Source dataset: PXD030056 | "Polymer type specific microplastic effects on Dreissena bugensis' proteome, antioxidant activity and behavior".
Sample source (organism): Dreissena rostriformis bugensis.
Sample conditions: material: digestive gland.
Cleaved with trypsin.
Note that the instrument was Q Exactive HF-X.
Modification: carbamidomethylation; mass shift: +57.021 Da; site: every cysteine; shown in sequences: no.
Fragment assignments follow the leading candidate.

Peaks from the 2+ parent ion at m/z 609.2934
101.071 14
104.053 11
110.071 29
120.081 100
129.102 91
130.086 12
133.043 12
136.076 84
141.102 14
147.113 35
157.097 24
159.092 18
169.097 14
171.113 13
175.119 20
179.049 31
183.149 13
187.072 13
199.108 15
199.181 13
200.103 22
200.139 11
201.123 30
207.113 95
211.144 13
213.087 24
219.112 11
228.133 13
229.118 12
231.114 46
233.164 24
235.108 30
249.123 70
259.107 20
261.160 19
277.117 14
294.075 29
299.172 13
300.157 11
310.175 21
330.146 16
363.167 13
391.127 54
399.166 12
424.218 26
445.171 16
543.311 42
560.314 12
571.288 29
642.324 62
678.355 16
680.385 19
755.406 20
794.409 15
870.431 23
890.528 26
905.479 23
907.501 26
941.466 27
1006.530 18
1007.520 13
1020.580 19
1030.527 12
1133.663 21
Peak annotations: y1 +K at 147.11 | y2 +Y at 310.18 | y3 +N at 424.22 | y4 +F at 571.29 | y5 +A at 642.32 | y6 +I at 755.41 | y7 +D at 870.43 | y8 +A at 941.47 | b2 +EF at 277.12 | y1-H2O at 129.10 | y1-NH3 at 130.09 | b2-H2O at 259.11 | b3-H2O at 330.15 | b4-H2O at 445.17 | a2 at 249.12 | internal ADI at 300.16 | imm. F at 120.08 | imm. Y at 136.08
Proposed peptides: {"EFADIAFNYK": 0.99}
Calculated mass: 1216.5764 Da | Precursor mass error: -3.4 ppm | Bond coverage: 8 of 9 | Observed mass: 1216.572 Da